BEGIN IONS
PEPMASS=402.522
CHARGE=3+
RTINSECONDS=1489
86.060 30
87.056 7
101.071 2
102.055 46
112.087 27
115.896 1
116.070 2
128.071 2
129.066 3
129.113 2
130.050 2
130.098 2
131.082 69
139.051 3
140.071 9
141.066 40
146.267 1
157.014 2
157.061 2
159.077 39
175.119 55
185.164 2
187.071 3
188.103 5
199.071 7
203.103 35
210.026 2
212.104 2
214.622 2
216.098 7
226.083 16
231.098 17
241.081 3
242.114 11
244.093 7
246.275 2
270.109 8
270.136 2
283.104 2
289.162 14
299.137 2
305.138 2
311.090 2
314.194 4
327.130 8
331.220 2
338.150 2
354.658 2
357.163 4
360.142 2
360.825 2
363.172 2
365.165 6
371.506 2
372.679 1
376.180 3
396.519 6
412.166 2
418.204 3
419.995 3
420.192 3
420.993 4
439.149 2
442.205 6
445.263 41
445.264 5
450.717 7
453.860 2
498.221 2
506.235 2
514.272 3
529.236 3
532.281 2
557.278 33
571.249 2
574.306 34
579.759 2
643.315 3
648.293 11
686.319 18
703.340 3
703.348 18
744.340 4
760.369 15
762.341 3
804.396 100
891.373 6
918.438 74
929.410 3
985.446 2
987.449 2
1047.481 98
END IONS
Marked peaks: 175.119 y1+ +R; 331.220 y2+ +R; 445.263 y3+ +N; 574.306 y4+ +E; 703.348 y5+ +E; 804.396 y6+ +T; 918.438 y7+ +N; 1047.481 y8+ +E; 159.077 b2+ +GT; 314.194 y2-NH3+; 214.622 y3-NH3++; 557.278 y4-NH3+; 686.319 y5-NH3+; 450.717 y7-H2O++; 141.066 b2-H2O+; 270.109 b3-H2O+; 131.082 a2+; 396.519 p-H2O+++; 188.103 int NT-CO; 203.103 int TE-CO; 216.098 int NT; 226.083 int EN-H2O; 231.098 int TE; 244.093 int EN; 360.142 int TEE; 529.236 int EENR; 87.056 Imm-N; 102.055 Imm-E; 112.087 Imm-R-NH3; 129.113 Imm-R
ID: GTENTEENRR [99%]
Modified residues: none; Chemical formula: C45H76N18O21; Calculated monoisotopic mass: 1204.5432 Da; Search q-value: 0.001; Order not fixed by the main ion series: G1-T2

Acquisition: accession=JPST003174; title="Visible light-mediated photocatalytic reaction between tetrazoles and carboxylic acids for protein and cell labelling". The study develops a visible light-driven photocatalytic conversion of tetrazoles into nitrile imines that react with carboxylic acids in water, used to label carboxylic acid residues in proteins. Purified model proteins (bovine serum albumin, aldolase, chymotrypsinogen, glutathione S-transferase) and a control versus probe-treated sample were analysed by mass spectrometry to identify labelled sites. For digestion, trypsin was used. Spectra were acquired by HCD fragmentation.